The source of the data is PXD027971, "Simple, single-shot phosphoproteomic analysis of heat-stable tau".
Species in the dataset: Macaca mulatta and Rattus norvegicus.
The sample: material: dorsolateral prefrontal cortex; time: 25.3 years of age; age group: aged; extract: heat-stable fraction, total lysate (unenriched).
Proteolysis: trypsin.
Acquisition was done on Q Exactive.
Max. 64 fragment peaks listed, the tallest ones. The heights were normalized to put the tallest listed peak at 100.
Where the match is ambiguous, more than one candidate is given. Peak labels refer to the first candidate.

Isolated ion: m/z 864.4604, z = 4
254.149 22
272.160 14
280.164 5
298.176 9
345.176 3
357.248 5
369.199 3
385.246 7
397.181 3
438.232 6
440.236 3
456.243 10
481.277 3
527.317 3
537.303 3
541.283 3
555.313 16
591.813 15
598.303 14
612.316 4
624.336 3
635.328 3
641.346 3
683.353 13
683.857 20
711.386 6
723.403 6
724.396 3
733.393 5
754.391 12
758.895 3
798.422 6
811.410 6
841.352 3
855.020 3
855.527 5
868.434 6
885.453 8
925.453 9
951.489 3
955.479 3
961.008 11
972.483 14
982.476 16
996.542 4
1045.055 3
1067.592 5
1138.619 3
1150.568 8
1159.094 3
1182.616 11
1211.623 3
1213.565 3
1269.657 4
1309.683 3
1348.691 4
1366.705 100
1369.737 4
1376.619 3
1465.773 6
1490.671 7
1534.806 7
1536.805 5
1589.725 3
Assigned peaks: 369.199 (y3) | 440.236 (y4) | 541.283 (y5) | 598.303 (y6) | 711.386 (y7) | 798.422 (y8) | 885.453 (y9) | 972.483 (y10) | 1182.616 (y12) | 591.813 (y12^2) | 1269.657 (y13) | 635.328 (y13^2) | 456.243 (y14^3) | 1465.773 (y15) | 733.393 (y15^2) | 1536.805 (y16) | 961.008 (y20^2) | 1159.094 (y26^2) | 272.160 (b3) | 385.246 (b4) | 996.542 (b10) | 1067.592 (b11) | 1138.619 (b12) | 1309.683 (b15) | 1366.705 (b16) | 683.857 (b16^2) | 1534.806 (b18) | 1045.055 (b24^2) | 868.434 (y9-17) | 724.396 (y15-18^2) | 1150.568 (y26-17^2) | 254.149 (b3-18) | 1348.691 (b16-18) | 758.895 (b18-18^2) | 951.489 (b22-17^2) | 357.248 (a4) | 280.164 (int(PLS-18)) | 298.176 (int(PLS)) | 345.176 (int(SSAV)) | 481.277 (int(PKPGT)) | 555.313 (int(PLSSAV)) | 612.316 (int(PKPGTM))
Best match: ASLLPKPGTMAAGGGGPAPLSSAVPSPLSSSLGTAGHR - almost certain, 99%
Modifications: none
Molecular formula: C149H248N44O48S
Mass error: +2.5 ppm
Matched intensity: 77%
Bond coverage: 21 of 37
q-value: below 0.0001
Precursor neutral mass: 3453.812 Da
Order taken from the database: A1-L3, P5-M10, P17-A18, P19-S22, P27-L28, G36-R38